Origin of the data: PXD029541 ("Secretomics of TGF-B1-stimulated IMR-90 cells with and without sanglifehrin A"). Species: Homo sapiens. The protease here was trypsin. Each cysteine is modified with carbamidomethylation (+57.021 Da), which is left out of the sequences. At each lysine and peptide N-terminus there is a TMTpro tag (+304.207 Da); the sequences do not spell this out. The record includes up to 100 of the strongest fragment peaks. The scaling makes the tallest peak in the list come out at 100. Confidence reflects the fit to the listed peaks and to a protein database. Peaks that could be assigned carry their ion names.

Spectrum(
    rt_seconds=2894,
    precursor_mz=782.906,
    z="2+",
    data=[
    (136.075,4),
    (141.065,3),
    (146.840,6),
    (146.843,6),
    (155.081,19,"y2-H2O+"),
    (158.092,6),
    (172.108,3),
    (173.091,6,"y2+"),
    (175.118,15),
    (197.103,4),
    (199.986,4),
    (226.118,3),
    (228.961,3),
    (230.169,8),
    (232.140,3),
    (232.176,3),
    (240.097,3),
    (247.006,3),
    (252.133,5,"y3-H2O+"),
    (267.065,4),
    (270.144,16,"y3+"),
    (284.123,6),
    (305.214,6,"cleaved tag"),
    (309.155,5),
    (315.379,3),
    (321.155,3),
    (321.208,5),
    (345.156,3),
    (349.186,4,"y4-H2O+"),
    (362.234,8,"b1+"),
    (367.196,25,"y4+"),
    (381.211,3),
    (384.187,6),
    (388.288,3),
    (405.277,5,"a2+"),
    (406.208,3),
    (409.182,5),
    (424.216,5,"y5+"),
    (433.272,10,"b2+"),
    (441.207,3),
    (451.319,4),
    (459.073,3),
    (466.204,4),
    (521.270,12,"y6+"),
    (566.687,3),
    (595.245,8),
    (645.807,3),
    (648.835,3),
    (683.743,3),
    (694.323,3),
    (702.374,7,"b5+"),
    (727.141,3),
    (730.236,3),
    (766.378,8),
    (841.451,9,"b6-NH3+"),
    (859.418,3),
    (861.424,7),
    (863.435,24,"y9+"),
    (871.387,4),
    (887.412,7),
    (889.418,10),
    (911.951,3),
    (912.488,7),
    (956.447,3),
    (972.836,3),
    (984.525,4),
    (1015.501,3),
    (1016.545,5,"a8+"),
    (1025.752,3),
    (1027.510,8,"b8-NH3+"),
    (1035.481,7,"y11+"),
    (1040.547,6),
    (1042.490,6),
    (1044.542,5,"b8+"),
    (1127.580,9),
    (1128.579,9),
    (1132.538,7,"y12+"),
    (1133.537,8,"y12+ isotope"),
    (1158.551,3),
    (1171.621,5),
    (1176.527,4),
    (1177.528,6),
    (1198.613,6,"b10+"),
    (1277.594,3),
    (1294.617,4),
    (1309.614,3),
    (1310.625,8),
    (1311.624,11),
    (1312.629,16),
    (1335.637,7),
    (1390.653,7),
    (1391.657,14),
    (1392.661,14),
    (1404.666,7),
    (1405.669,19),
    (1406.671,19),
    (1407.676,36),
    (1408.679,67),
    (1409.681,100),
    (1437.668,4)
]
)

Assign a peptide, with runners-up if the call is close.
{"GAPGDRGEPGPPGP": "confident"}